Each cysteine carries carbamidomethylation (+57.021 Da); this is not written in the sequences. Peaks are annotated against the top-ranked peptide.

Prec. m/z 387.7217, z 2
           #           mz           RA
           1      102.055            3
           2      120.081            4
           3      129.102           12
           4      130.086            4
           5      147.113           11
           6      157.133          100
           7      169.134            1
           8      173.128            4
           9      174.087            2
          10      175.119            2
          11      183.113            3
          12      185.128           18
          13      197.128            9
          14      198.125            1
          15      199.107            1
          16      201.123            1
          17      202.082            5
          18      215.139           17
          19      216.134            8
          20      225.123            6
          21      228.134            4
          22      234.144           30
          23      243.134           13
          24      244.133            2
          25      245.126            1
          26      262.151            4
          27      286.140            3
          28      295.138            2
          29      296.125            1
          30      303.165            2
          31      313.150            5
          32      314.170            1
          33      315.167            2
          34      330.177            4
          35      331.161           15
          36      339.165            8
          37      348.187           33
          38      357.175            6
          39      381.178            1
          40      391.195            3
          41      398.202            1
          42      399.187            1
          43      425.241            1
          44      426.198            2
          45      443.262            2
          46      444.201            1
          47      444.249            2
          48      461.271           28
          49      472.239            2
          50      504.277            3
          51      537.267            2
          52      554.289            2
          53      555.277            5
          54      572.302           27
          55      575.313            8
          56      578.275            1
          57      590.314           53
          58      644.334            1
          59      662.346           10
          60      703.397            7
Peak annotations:
147.11  y1 +K
234.14  y2 +S
348.19  y3 +N
461.27  y4 +L
590.31  y5 +E
703.40  y6 +L
185.13  b2 +AL
314.17  b3 +E
129.10  y1-H2O
130.09  y1-NH3
216.13  y2-H2O
330.18  y3-H2O
331.16  y3-NH3
443.26  y4-H2O
444.25  y4-NH3
572.30  y5-H2O
157.13  a2
174.09  internal-NS-CO
202.08  internal-NS
215.14  internal-LE-CO
225.12  internal-LE-H2O
228.13  internal-LN
243.13  internal-LE
315.17  internal-LNS
339.17  internal-ELN-H2O
357.18  internal-ELN
102.06  imm(E)
Proposed peptides:
- ALELNSK (very strong)
Modified residues: none
Monoisotopic mass: 773.4283 Da
Explained intensity: 82%
Bonds covered: 6 of 6
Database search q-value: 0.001
Order not fixed by the main ion series: none

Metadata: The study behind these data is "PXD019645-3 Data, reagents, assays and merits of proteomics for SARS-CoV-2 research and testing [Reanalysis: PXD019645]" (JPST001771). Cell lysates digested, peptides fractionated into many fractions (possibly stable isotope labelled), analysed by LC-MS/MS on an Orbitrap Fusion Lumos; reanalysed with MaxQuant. Recorded for this sample: material: cells. Enzymatic digestion was performed using trypsin. Spectra from Orbitrap Fusion Lumos.